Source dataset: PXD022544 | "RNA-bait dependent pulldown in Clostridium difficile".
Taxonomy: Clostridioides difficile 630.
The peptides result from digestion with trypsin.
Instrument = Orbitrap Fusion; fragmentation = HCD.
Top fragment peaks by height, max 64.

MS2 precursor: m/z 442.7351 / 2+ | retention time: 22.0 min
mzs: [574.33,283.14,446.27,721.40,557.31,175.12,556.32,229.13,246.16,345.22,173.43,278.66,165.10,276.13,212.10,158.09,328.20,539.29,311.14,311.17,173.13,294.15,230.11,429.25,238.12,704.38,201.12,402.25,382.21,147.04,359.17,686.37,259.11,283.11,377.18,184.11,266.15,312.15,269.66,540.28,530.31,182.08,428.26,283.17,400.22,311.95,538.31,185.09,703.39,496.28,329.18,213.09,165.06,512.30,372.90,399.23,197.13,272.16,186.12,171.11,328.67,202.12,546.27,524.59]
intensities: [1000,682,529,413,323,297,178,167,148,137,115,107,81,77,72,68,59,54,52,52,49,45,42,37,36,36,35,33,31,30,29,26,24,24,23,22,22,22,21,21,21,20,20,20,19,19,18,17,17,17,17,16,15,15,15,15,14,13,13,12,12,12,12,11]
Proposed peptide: YFQTVAR
Chance of being right: 99%
Chemical formula: C41H61N11O11; Calculated mass: 883.4552 Da; Bonds covered: 6 of 6; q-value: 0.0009; Source protein: Transcriptional regulator, LysR family (CD630_27360, Q183H1); Position in protein: 8-14; Species: Clostridioides difficile; Residues the ladder does not order: none
Peak identities: 158.09 y1-NH3; 171.11 internal-VA; 173.13 internal-TV-CO; 175.12 y1; 201.12 internal-TV; 202.12 internal-QT-CO; 212.10 internal-QT-H2O; 229.13 y2-NH3; 230.11 internal-QT; 246.16 y2; 272.16 internal-TVA; 276.13 internal-FQ; 278.66 y5-H2O^2; 283.14 a2; 311.14 b2; 311.17 internal-QTV-H2O; 328.20 y3-NH3; 329.18 internal-QTV; 345.22 y3; 359.17 internal-FQT-H2O; 377.18 internal-FQT; 400.22 internal-QTVA; 428.26 y4-H2O; 429.25 y4-NH3; 446.27 y4; 556.32 y5-H2O; 557.31 y5-NH3; 574.33 y5; 703.39 y6-H2O; 704.38 y6-NH3; 721.40 y6